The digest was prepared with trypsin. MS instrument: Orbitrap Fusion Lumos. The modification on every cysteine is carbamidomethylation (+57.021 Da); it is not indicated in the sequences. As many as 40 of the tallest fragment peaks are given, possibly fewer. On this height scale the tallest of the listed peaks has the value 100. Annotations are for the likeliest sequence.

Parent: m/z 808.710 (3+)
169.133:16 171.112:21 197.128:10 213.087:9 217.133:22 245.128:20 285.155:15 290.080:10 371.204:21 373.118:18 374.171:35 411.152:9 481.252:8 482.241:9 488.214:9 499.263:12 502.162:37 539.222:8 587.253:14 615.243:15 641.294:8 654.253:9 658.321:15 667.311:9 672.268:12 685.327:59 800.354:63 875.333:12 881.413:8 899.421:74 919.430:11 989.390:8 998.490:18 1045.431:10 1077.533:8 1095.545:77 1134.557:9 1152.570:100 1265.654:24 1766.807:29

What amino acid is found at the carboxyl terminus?
Lysine (K).

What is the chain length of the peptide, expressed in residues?
It contains 22 residues.

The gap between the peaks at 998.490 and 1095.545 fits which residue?
Gap: 97.055 | Match: proline (P) | Residue mass: 97.053

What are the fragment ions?
371.204 is y3; 499.263 is y4; 685.327 is y6; 800.354 is y7; 899.421 is y8; 998.490 is y9; 1095.545 is y10; 1152.570 is y11; 1265.654 is y12; 1766.807 is y16; 171.112 is b2; 285.155 is b3; 658.321 is b6; 481.252 is y4-H2O; 482.241 is y4-NH3; 667.311 is y6-H2O; 881.413 is y8-H2O; 1077.533 is y10-H2O; 1134.557 is y11-H2O; 641.294 is b6-NH3; 169.133 is internal-PV-CO; 197.128 is internal-PV; 213.087 is internal-PD; 217.133 is internal-PF-CO; 245.128 is internal-PF; 290.080 is internal-CE; 373.118 is internal-PDC; 374.171 is internal-PFE; 488.214 is internal-NPFE; 502.162 is internal-EPDC; 615.243 is internal-PDCEL; 672.268 is internal-PDCELG

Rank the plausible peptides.
VANPFEPDCELGPVVDGEQHSK - high

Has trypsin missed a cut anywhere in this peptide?
No missed sites.

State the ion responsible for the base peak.
m/z 1152.570 represents y11, namely the last 11 residues (GPVVDGEQHSK), charge 1+.

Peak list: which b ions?
b2, b3 and b6.